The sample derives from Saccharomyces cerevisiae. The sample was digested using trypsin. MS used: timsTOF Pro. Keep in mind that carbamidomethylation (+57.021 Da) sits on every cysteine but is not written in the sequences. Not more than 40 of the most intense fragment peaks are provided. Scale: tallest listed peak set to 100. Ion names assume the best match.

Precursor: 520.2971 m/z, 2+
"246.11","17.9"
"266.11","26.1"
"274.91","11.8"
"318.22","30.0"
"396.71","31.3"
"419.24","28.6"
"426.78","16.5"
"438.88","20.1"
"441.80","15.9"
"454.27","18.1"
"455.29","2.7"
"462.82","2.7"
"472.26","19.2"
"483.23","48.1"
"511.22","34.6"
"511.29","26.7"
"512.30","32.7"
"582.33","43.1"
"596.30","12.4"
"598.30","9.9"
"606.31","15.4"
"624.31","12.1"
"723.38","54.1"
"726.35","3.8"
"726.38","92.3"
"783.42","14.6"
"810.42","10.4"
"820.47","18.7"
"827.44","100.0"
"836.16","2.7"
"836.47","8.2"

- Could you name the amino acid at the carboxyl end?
  Lysine (K)

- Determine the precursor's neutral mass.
  Taking the proton mass 1.00728 off the m/z and then multiplying by 2 gives 1038.580 Da.

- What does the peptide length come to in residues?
  The peptide has 11 residues.

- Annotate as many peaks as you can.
  y9 = 827.44, y8 = 726.38, b8 = 723.38, y6 = 582.33, y5 = 511.29, y4 = 454.27, TGS internal = 246.11, y9-NH3 = 810.42, b9 = 836.47

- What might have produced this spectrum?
  VITGSAGHIGK
Confidence: near certain